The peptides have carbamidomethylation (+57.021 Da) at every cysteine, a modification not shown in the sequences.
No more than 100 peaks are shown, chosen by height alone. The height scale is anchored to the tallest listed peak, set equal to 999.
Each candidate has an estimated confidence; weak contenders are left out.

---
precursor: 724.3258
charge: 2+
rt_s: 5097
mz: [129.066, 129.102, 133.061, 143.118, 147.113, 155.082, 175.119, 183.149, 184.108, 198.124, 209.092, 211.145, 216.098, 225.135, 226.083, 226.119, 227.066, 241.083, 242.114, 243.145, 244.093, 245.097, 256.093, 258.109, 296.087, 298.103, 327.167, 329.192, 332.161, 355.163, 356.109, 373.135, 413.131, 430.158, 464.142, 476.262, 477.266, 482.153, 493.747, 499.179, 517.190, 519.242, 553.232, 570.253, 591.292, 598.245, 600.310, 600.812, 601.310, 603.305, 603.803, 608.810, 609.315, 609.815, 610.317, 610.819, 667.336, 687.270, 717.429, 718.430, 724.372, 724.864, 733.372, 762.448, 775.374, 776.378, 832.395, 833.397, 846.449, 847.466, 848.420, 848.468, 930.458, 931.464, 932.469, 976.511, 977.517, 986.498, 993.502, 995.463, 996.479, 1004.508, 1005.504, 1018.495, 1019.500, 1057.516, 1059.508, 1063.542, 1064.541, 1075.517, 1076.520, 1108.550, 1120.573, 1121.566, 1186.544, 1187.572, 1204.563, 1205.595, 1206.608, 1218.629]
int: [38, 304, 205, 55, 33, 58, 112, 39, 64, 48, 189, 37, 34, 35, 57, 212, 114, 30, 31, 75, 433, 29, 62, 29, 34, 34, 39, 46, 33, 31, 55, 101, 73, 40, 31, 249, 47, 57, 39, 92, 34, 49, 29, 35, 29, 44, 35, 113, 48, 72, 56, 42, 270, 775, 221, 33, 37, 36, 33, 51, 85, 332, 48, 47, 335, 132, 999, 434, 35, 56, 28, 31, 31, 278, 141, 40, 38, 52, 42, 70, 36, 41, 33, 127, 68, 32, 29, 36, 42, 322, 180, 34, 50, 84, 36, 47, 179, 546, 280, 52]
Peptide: DQEGSVGPSDFGPR
Chance of being right: 0.99
Elemental formula: C60H90N18O24
Monoisotopic mass: 1446.6375 Da
Precursor mass error: -0.3 ppm
Explained intensity: 46%
Cleavages seen: 10 of 13
Protein: Carbohydrate-responsive element-binding protein (MLXIPL, Q9NP71)
Annotation: 155.082 (internal-GP), 175.119 (y1), 216.098 (a2), 226.083 (b2-H2O), 227.066 (b2-NH3), 242.114 (internal-GPS), 244.093 (b2), 245.097 (b2 M+1), 258.109 (internal-QE), 329.192 (y3), 356.109 (b3-NH3), 373.135 (b3), 413.131 (b4-NH3), 430.158 (b4), 476.262 (y4), 477.266 (y4 M+1), 499.179 (b5-H2O), 517.190 (b5), 591.292 (y5), 598.245 (b6-H2O), 775.374 (y7), 776.378 (y7 M+1), 832.395 (y8), 833.397 (y8 M+1), 931.464 (y9), 932.469 (y9 M+1), 1018.495 (y10), 1019.500 (y10 M+1), 1057.516 (y11-H2O), 1075.517 (y11), 1076.520 (y11 M+1), 1186.544 (y12-H2O), 1204.563 (y12)

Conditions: The sample comes from Homo sapiens. Enzymatic digestion was performed using trypsin. Tandem mass spectra were obtained by HCD.